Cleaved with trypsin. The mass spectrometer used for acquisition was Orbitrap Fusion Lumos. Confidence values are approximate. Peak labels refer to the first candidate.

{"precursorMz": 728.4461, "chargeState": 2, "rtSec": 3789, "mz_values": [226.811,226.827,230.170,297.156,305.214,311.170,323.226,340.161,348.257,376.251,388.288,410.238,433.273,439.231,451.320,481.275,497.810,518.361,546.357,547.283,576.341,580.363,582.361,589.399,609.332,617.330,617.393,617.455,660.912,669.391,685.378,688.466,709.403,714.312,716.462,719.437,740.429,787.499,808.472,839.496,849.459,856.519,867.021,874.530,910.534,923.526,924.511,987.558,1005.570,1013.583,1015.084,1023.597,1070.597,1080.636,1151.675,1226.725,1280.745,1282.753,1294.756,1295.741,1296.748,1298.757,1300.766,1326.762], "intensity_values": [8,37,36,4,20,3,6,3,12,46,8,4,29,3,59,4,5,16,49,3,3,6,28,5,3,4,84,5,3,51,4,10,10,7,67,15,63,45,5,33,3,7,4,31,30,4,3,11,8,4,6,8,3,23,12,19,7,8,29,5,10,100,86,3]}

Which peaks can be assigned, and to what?
451.320 y1+ +K(tmtpro); 582.361 y2+ +M; 669.391 y3+ +S; 740.429 y4+ +A; 839.496 y5+ +V; 910.534 y6+ +A; 1080.636 y8+ +GL; 376.251 b1+ +(tmtpro)-A; 433.273 b2+ +G; 546.357 b3+ +L; 617.393 b4+ +A; 716.462 b5+ +V; 787.499 b6+ +A; 874.530 b7+ +S; 1005.570 b8+ +M; 856.519 b7-H2O+; 987.558 b8-H2O+; 348.257 a1+; 518.361 a3+; 589.399 a4+; 688.466 a5+; 719.437 parent-H2O++; 305.214 tag ion

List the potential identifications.
(tmtpro)-AGLAVASMK(tmtpro)
ID confidence: 0.99

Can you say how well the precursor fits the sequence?
m/z calculated: 728.4461. Resulting error: 0.0 ppm.

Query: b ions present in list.
b1, b2, b3, b4, b5, b6, b7 and b8.

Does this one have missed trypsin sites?
No, none.